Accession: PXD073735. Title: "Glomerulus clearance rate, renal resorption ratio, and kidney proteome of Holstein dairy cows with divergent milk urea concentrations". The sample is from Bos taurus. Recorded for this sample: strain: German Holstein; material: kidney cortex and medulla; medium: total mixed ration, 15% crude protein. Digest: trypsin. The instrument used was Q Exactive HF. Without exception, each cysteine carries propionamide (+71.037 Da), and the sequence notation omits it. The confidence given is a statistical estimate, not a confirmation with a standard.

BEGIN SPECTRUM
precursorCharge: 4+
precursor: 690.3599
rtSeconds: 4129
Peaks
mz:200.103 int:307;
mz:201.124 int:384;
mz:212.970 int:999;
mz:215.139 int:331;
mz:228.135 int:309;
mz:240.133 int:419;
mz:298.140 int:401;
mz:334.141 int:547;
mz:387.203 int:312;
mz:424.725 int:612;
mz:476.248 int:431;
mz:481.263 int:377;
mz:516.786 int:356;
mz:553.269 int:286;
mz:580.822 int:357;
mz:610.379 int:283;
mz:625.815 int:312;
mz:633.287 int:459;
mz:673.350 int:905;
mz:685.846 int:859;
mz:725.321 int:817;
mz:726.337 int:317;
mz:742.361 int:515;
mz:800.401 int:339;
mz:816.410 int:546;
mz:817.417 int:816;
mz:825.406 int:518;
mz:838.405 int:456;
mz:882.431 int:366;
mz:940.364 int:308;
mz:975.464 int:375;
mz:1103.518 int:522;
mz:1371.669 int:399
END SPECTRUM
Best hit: IFHEALHLAQVEPAVGAHIGDSYQR, probability 90%
Elemental formula: C124H188N36O36
Mass error: +4.3 ppm
Matched intensity: 37%
Bonds covered: 10 of 24
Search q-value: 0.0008
Source protein: Haloacid dehalogenase-like hydrolase domain-containing protein 3 (HDHD3, Q5E9D6)
Taxon: Bos taurus
Precursor neutral mass: 2757.410 Da
What each peak is:
y(4)	553.269
y(6) +GD	725.321
y(7) +I	838.405
y(8) +H	975.464
y(10) +GA	1103.518
y(13)++ +PAV	685.846
b(7)++	424.725
b(8)++ +L	481.263
b(9)++ +A	516.786
b(10)++ +Q	580.822
internal AVG	228.135
internal EPA	298.140